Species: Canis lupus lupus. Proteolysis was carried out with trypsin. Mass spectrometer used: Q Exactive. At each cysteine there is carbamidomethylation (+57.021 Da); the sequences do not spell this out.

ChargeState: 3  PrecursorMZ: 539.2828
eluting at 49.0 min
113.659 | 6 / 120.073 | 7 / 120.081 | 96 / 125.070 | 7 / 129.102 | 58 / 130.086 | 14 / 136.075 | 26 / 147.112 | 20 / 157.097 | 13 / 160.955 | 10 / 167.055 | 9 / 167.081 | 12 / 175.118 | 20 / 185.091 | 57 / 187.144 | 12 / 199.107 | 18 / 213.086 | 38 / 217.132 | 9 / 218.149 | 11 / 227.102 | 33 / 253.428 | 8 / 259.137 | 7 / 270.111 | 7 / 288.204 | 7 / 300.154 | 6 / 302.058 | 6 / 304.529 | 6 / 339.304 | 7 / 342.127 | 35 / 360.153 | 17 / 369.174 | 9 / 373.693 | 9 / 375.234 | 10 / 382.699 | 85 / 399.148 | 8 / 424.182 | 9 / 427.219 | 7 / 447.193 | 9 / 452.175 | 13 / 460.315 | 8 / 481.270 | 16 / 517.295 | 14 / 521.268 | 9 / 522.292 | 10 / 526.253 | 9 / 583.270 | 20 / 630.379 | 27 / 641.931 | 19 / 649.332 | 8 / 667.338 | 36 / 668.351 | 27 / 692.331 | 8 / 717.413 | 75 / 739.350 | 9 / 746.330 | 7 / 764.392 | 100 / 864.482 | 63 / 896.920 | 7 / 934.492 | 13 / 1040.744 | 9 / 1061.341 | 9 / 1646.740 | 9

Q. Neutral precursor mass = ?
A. Neutral mass = 3 × (m/z − 1.00728) = 1614.827 Da.

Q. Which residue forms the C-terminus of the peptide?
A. Arginine, i.e. R.

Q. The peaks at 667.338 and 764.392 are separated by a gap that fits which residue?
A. The step is 97.054; proline (P) has residue mass 97.053 and matches it.

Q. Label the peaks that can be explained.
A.
| m/z | ion |
|---|---|
| 175.12 | y1 |
| 375.23 | y3 |
| 667.34 | y5 |
| 764.39 | y6 |
| 382.70 | y6^2 |
| 934.49 | y8 |
| 157.10 | b2 |
| 521.27 | y4-17 |
| 649.33 | y5-18 |
| 373.69 | y6-18^2 |
| 129.10 | a2 |
| 300.15 | internal DLA |
| 342.13 | internal PED |
| 583.27 | internal PEDLAG |
| 136.08 | immonium Y |

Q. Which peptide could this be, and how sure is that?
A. GVPEDLAGLPEYLSR
Posterior probability: 99%

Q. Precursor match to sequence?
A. A theoretical m/z of 539.2824 puts the error at +0.8 ppm.